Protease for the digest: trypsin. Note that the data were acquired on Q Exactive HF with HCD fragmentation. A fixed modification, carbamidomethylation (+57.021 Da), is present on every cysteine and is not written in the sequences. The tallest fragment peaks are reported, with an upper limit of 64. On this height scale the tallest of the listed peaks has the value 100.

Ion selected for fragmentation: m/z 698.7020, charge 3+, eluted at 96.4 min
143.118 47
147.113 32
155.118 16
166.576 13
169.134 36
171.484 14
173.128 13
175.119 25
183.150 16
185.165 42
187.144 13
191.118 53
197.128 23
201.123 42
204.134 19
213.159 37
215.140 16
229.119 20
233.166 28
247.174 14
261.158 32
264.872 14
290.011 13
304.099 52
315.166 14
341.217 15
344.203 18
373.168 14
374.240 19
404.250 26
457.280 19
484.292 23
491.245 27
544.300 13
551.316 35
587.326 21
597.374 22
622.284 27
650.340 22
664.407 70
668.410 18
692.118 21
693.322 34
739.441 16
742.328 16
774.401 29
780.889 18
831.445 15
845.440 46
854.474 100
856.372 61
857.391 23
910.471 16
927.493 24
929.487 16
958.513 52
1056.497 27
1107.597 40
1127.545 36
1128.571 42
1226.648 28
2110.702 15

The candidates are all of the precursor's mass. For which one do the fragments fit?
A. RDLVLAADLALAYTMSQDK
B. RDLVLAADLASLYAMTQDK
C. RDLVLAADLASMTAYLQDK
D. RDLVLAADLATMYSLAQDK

(B)

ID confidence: very high
Peak identities:
147.113  y1+
373.168  y3-NH3+
484.292  b4+
491.245  y4+
597.374  b5+
622.284  y5+
668.410  b6+
693.322  y6+
739.441  b7+
854.474  b8+
856.372  y7+
1056.497  y9+
1107.597  b11-H2O+
1127.545  y10+